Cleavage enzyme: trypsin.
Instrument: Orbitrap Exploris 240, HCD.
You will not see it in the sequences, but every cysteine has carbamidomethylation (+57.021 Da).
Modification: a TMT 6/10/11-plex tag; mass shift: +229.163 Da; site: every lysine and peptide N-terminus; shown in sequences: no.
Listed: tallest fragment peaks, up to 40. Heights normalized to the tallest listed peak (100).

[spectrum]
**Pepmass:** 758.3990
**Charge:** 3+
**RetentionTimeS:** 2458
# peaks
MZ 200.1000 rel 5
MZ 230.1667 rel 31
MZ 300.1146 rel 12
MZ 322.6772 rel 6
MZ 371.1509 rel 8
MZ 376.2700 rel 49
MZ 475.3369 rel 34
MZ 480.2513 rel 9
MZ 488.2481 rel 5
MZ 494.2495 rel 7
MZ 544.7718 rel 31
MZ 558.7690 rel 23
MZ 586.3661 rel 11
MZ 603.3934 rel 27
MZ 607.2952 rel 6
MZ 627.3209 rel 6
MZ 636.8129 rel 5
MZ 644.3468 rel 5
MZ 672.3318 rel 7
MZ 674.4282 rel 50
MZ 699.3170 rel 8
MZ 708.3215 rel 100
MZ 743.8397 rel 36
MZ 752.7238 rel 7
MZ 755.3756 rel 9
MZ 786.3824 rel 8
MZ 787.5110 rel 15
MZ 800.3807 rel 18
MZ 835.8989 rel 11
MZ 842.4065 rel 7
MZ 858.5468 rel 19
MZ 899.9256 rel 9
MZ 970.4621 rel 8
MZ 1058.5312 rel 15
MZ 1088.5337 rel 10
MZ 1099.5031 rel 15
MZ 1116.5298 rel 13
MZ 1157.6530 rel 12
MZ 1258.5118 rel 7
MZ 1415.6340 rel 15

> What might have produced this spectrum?
EERQSQEPSDALAQVK
Posterior probability: 0.99
Alternative assignments: none

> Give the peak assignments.
b(10)^2 at 708.3215; y(4) at 674.4282; y(1) at 376.2700; b(11)^2 at 743.8397; y(2) at 475.3369; whole tag at 230.1667; y(3) at 603.3934; b(7)^2 at 558.7690; y(6) at 858.5468; b(12)^2 at 800.3807; b(7)-17 at 1099.5031; y(5) at 787.5110; b(10) at 1415.6340; b(7) at 1116.5298; y(9) at 1157.6530; PSD internal at 300.1146; y(3)-17 at 586.3661; b(13)^2 at 835.8989; a(7) at 1088.5337; b(4)-17 at 755.3756; b(14)^2 at 899.9256; PSDA internal at 371.1509; b(10)-18^2 at 699.3170; b(6)-17 at 970.4621; b(6)^2 at 494.2495; b(5)-17 at 842.4065; prec-17^3 at 752.7238; b(8)^2 at 607.2952; b(3)^2 at 322.6772; b(3)-17 at 627.3209; b(3) at 644.3468; AQ internal at 200.1000; b(2) at 488.2481

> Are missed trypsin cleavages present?
n = 1; after R3.

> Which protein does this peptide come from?
Brefeldin A-inhibited guanine nucleotide-exchange protein 3 (Arfgef3, Q3UGY8), residues 948 to 963.

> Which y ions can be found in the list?
y1, y2, y3, y4, y5, y6 and y9.

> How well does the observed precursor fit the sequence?
m/z calculated: 758.4094. Resulting error: -13.8 ppm.